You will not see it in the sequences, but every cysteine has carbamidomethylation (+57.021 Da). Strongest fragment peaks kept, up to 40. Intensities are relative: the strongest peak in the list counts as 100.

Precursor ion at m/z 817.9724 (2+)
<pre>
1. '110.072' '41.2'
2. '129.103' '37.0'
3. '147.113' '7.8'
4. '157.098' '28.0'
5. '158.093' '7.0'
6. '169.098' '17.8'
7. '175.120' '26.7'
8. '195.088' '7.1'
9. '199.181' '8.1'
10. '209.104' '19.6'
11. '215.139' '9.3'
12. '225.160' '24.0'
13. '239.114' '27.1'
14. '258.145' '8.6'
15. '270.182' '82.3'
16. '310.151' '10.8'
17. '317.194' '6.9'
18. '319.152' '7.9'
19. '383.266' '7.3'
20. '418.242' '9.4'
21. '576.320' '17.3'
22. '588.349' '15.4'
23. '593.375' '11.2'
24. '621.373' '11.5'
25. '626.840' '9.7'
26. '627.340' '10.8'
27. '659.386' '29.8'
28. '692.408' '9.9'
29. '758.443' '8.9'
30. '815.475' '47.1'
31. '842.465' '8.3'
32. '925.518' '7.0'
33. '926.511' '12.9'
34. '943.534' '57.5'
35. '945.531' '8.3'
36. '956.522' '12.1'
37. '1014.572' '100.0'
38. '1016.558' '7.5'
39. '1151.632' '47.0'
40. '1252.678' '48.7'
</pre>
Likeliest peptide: GVLITHAQGVAGITAAR
Assignment confidence: confident
Chemical formula: C71H123N23O21
Theoretical neutral mass: 1633.9264 Da
Precursor error: +2.4 ppm
Intensity explained: 86%
Bonds covered: 12 of 16
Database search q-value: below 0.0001
Protein: Long-chain-fatty-acid-CoA ligase 1 (NCU01654, Q7RWZ6)
Residues: 271-287
Species: Neurospora crassa
Observed mass: 1633.930 Da
Labelled peaks: 175.120 = y1, 317.194 = y3, 418.242 = y4, 588.349 = y6, 659.386 = y7, 815.475 = y9, 943.534 = y10, 1014.572 = y11, 1151.632 = y12, 576.320 = y12²⁺, 1252.678 = y13, 626.840 = y13²⁺, 157.098 = b2, 270.182 = b3, 383.266 = b4, 621.373 = b6, 692.408 = b7, 158.093 = y1-NH3, 925.518 = y10-H2O, 926.511 = y10-NH3, 129.103 = a2, 593.375 = a6, 209.104 = HA internal, 215.139 = IT internal, 239.114 = TH internal, 310.151 = THA internal, 110.072 = Imm-H, 627.340 = y13²⁺ 13C

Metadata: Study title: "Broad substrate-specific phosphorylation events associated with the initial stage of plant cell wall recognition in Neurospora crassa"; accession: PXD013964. Source species: Neurospora crassa. Conditions of this sample: strain: FGSC 2489; genotype: wild type; medium: Vogel's salts, pre-grown on 2% sucrose; treatment: D-galacturonic acid + L-rhamnose; dose: 1 mM each; time: 2 minute. Proteins were subjected to digestion with trypsin. Measured on Q Exactive.